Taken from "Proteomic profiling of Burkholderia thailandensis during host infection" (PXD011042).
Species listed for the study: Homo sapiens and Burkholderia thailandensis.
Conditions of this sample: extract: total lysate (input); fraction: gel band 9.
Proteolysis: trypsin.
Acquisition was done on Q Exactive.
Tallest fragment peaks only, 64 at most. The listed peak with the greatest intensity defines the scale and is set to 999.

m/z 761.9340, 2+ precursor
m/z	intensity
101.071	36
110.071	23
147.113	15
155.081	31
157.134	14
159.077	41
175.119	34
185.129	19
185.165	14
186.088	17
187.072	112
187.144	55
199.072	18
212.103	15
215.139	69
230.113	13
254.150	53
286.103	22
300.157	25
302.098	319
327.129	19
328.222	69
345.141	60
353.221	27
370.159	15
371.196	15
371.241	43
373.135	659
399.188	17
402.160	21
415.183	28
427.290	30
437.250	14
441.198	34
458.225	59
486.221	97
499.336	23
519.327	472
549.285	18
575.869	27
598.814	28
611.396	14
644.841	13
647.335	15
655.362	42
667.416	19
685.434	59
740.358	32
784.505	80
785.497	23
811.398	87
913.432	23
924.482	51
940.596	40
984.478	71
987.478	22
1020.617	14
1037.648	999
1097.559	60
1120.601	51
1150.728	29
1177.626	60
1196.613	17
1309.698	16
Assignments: {"int. PG": 155.08, "int. AI-CO": 157.13, "a2": 159.08, "y1": 175.12, "int. AI": 185.13, "b2": 187.07, "int. PGV": 254.15, "int. DAI": 300.16, "b3": 302.10, "a4": 345.14, "int. PGVV": 353.22, "int. ADAI": 371.20, "y3": 371.24, "b4": 373.14, "a5": 458.23, "b5": 486.22, "y4": 499.34, "y10++": 519.33, "y11++": 575.87, "y6": 685.43, "y7": 784.51, "y9": 940.60, "y10-NH3": 1020.62, "y10": 1037.65, "y11": 1150.73}
Likeliest peptide: DADAIPGVVSVKPVR (confidence 0.99)
PTMs: none | Molecular formula: C67H115N19O21 | Theoretical neutral mass: 1521.8515 Da | Intensity explained: 74% | Bonds covered: 10 of 14 | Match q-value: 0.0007 | Protein: Lipoprotein, putative (BTH_I2635, Q2SV99) | Position in protein: 185-199 | Order taken from the database: D1-A2, G7-V8, S10-V11, P13-V14